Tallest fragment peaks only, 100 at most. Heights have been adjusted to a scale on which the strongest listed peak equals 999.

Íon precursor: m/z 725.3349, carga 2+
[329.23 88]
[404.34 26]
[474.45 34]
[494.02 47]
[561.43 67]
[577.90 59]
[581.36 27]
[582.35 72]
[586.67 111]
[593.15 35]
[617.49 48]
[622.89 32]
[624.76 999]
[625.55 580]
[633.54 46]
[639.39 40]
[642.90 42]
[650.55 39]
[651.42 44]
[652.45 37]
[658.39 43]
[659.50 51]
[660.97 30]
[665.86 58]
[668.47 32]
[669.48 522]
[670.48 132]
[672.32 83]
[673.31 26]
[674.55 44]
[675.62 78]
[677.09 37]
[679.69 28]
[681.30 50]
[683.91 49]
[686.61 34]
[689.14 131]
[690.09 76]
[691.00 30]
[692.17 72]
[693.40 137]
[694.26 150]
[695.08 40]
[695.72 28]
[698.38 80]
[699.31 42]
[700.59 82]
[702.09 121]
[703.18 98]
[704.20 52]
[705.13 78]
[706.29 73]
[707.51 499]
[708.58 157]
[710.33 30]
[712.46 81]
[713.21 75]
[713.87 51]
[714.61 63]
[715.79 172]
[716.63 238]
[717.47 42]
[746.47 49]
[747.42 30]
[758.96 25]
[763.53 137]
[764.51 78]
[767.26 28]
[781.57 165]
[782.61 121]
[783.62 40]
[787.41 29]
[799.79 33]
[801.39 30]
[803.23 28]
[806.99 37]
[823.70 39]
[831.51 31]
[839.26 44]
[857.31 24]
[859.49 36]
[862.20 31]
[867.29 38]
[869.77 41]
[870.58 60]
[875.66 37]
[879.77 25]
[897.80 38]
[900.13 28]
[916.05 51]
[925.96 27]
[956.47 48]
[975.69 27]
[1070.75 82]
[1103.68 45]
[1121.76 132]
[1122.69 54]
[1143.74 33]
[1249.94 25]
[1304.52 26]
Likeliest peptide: DYTNSSLPNEPGR
Assignment confidence: near certain, 99%
Calculated monoisotopic mass: 1448.6532 Da; Share of listed intensity explained: 23%; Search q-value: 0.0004; Protein's organism: Selaginella moellendorffii; Neutral mass: 1448.655 Da; Residues the ladder does not order: D1-Y2, N4-S5, P8-E10, P11-R13
Peaks accounted for:
329.23  y3
669.48  y6
782.61  y7
1070.75  y10
586.67  y11++
581.36  b5
668.47  b6
781.57  b7
1121.76  b10
763.53  b7-H2O
1103.68  b10-H2O
716.63  p-H2O++
670.48  y6 iso1
783.62  y7 iso1
1122.69  b10 iso1

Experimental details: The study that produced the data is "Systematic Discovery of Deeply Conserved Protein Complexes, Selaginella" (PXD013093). The sample is from Selaginella moellendorffii. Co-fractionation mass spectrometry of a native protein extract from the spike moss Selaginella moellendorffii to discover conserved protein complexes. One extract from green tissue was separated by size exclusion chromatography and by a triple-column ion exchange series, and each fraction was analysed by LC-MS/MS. Experimental condition: run type: fraction series; material: green tissue; extract: native protein extract, size exclusion chromatography; fraction: SEC fraction 03. Proteolysis was carried out with trypsin. Source instrument: Orbitrap Fusion Lumos. Fragment tolerance: 0.5 m/z.